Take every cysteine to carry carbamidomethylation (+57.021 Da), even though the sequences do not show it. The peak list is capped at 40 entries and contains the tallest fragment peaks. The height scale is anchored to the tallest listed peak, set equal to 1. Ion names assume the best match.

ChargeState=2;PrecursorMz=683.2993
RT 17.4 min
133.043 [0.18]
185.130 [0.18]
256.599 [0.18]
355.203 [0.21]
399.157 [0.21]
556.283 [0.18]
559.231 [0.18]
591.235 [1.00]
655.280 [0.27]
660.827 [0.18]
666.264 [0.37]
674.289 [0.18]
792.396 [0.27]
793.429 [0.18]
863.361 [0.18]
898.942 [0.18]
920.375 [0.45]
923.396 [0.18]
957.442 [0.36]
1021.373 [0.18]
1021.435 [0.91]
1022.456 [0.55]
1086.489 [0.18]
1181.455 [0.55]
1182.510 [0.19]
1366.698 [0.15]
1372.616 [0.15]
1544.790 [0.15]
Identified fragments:
133.043: immonium C(cam)
185.130: b2
591.235: y10(2+)
674.289: prec-18(2+)
863.361: y7
920.375: y8
1021.435: y9
1181.455: y10
Proposed peptide: ALCTGEM(ox)GYGYK
Certainty: highly likely
Modifications: oxidation on M7
Chemical formula: C58H88N14O20S2
Calculated monoisotopic mass: 1364.5741 Da
Precursor error: +7.3 ppm
Explained intensity: 45%
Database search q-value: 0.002
Observed mass: 1364.584 Da
Order not fixed by the main ion series: A1-L2, E6-K12

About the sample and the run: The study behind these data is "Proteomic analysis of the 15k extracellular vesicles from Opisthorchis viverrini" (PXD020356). The biological source of the sample is Opisthorchis viverrini. Experimental condition: material: extracellular vesicles pelleting at 15,000 g (microvesicles); extract: EV cargo (luminal) proteins. The proteins underwent trypsin digestion. What were the spectra measured on? TripleTOF 6600.